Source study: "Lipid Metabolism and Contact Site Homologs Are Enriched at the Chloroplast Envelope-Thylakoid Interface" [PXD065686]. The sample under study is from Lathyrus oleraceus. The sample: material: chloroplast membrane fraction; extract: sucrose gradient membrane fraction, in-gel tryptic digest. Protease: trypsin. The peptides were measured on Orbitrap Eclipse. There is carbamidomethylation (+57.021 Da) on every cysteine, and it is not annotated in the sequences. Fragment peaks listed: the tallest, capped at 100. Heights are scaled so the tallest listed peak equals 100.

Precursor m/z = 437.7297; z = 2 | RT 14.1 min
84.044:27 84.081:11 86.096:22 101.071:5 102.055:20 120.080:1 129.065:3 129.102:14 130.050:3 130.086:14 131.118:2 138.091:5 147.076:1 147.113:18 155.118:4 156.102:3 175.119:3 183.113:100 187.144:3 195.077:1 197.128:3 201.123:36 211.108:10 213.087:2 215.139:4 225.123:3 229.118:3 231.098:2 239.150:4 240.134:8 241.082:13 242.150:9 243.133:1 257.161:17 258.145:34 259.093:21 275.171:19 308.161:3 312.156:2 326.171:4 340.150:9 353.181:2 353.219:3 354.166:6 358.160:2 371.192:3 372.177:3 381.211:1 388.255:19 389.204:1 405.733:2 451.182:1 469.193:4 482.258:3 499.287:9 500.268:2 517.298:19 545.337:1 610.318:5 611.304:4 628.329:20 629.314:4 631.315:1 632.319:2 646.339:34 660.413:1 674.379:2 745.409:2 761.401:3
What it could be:
- EVEEIQK - 99%
Calculated monoisotopic mass: 873.4444 Da; Precursor error: +0.6 ppm; Backbone bonds with an ion: 6 of 6; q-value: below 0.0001; Organism: Pisum sativum; Measured neutral mass: 873.445 Da
Annotated peaks:
84.044: immonium E-H2O
84.081: immonium K-NH3
86.096: immonium L/I
101.071: immonium Q
102.055: a_1
129.102: y_1-H2O
130.086: y_1-NH3
147.113: y_1
201.123: a_2
211.108: b_2-H2O
215.139: internal-EI-CO
225.123: internal-EI-H2O
229.118: b_2
231.098: internal-EE-CO
241.082: internal-EE-H2O
242.150: internal-IQ
243.133: internal-EI
257.161: y_2-H2O
258.145: y_2-NH3
259.093: internal-EE
275.171: y_2
340.150: b_3-H2O
353.181: internal-EIQ-H2O
354.166: internal-EEI-H2O
358.160: b_3
371.192: internal-EIQ
372.177: internal-EEI
388.255: y_3
469.193: b_4-H2O
499.287: y_4-H2O
500.268: y_4-NH3
517.298: y_4
628.329: y_5-H2O
629.314: y_5-NH3
646.339: y_5
745.409: y_6